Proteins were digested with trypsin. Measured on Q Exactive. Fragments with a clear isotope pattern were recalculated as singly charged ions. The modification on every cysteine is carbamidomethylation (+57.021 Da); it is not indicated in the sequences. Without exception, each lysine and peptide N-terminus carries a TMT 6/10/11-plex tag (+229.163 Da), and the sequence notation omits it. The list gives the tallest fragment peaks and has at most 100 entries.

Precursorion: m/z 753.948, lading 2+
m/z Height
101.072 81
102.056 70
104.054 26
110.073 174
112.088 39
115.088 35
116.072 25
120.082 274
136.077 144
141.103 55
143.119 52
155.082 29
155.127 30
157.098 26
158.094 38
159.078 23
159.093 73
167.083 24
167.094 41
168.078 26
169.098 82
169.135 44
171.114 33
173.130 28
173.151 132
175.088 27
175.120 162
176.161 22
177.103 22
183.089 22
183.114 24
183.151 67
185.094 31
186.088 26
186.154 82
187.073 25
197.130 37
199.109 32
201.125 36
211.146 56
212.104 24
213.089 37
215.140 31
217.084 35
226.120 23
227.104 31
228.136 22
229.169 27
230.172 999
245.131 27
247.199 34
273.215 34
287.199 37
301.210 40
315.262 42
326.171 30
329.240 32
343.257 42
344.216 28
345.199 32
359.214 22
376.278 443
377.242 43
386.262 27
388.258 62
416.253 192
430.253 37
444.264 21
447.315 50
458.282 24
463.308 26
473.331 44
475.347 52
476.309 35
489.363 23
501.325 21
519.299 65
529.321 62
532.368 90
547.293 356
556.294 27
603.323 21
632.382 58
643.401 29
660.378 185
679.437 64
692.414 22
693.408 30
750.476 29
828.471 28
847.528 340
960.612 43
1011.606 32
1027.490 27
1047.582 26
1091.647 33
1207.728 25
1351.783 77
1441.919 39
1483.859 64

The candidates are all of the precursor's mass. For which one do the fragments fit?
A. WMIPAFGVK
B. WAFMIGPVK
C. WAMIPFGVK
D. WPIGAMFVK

It is A, WMIPAFGVK. The b and y ion matches total 12 for A, 4 for B, 7 for C and 4 for D.

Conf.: almost certain, 99%
Explained peaks: [(104.054, "Imm-M"), (120.082, "Imm-F"), (159.093, "Imm-W"), (230.172, "cleaved tag"), (376.278, "y1"), (388.258, "a1"), (416.253, "b1"), (475.347, "y2"), (519.299, "a2"), (532.368, "y3"), (547.293, "b2"), (632.382, "a3"), (660.378, "b3"), (679.437, "y4"), (750.476, "y5"), (828.471, "b5"), (847.528, "y6"), (960.612, "y7"), (1091.647, "y8")]